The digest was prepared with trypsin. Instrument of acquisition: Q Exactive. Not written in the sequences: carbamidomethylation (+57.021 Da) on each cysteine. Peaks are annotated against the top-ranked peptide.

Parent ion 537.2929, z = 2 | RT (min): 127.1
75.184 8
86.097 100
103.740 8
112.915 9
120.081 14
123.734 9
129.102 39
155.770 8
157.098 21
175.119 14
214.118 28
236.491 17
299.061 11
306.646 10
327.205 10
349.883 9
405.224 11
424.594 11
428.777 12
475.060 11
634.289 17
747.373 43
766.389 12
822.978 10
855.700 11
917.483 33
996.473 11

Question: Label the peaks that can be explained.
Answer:
175.119  y1
405.224  y3
634.289  y5
747.373  y6
917.483  y8
157.098  b1
214.118  b2
327.205  b3
129.102  a1
86.097  L/I immonium

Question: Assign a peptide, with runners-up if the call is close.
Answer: (carb)-IGLINDMVR, probability 0.85

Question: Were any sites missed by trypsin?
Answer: No.

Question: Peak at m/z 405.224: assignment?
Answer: It is y3 at m/z 405.224: the last 3 residues (MVR), charge 1+.

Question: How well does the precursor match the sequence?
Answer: With a calculated m/z of 537.2922, the error comes to +1.2 ppm.